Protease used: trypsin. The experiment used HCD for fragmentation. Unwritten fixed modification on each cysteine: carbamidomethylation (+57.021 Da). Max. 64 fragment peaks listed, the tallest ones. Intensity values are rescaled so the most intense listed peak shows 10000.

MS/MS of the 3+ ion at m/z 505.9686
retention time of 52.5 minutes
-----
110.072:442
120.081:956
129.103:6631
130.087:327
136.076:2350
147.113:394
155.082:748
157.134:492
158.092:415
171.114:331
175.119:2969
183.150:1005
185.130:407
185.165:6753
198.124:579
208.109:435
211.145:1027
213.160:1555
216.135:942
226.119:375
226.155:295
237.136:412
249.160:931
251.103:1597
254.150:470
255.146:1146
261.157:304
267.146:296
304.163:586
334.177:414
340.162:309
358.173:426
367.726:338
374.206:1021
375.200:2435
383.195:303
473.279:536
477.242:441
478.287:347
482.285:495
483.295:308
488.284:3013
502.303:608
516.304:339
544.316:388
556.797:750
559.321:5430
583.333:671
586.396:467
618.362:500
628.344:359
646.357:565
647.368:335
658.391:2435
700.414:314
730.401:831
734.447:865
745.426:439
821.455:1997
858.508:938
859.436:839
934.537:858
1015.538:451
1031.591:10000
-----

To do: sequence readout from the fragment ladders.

Precursor m/z 505.9686 at 3+ works out to 1514.884 Da neutral mass.

The y ladder begins at 19.018 (water plus a proton) and is read from the C-terminus:
y1 175.119: +156.101 = R
y2 304.163: +129.044 = possibly E
y3 375.200: +71.037 = A
y4 488.284: +113.084 = L/I
y5 559.321: +71.037 = A
y6 658.391: +99.070 = V
y7 821.455: +163.064 = Y
y8 934.537: +113.082 = L/I
y9 1031.591: +97.054 = P
Difference between MH+ and the last y ion: 484.30 = unidentified residues

b series, N-terminal residue first, counted from a proton (1.007):
b2 213.160: +212.153 = possibly L/I + V (order not shown)
b(n) 858.508: +645.348 = unidentified residues

b 213.160 plus y 1031.591 differs from the neutral mass plus two protons by 272.15 = unidentified residues

The steps fix [212.153][272.15]PLYVALA[129.044]R, where a mass stands for residues that they leave open. I and L are not distinguished.

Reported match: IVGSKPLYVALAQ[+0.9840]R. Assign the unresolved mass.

The gap of 212.153 is IV, calculated 212.152.
The gap of 272.15 is GSK, calculated 272.148.
The gap of 129.044 is Q[+0.9840], calculated 129.043.
Its calculated mass is 1514.882 Da, and the precursor gives 1514.884.

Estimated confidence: 0.99
Interpreted peaks:
136.076  imm Y
157.134  AL-CO internal
158.092  y1-NH3
171.114  VA internal
175.119  y1
183.150  PL-CO internal
185.130  AL internal
185.165  a2
198.124  SK-H2O internal
211.145  PL internal
213.160  b2
216.135  SK internal
226.155  KP internal
304.163  y2
334.177  YVA internal
358.173  y3-NH3
374.206  PLY internal
375.200  y3
473.279  PLYV internal
488.284  y4
502.303  KPLY internal
516.304  y9 2+
544.316  PLYVA internal
559.321  y5
658.391  y6
821.455  y7
858.508  b8
934.537  y8
1031.591  y9